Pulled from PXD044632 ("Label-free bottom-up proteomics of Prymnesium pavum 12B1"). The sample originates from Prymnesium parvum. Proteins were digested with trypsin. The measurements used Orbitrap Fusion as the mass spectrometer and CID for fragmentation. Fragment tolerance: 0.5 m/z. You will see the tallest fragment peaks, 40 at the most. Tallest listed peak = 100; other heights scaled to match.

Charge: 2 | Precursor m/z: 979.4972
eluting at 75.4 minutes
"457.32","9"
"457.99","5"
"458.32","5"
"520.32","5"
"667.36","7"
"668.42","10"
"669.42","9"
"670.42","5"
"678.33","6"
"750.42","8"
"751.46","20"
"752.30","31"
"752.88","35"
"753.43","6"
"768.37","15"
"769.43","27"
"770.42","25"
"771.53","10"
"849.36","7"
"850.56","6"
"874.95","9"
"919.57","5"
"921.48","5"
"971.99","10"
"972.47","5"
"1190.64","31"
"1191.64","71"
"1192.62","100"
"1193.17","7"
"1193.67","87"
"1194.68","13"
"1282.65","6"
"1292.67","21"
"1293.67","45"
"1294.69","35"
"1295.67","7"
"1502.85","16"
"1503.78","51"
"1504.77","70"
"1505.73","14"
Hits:
#1 LVDEPITPSSAGLTTEEAK (prob. 0.90)
PTMs: none; Elemental formula: C84H140N20O33; Calculated monoisotopic mass: 1956.9892 Da; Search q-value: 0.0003; Taxon: Prymnesium parvum; Stretches of unproven order: L1-E4, P5-I6, P8-S10, A11-L13, T14-K19
Assignments:
1190.64	y12
751.46	y15^2 or b7-17
768.37	b7
457.32	b4
750.42	b7-18
667.36	b6
678.33	y6
919.57	y9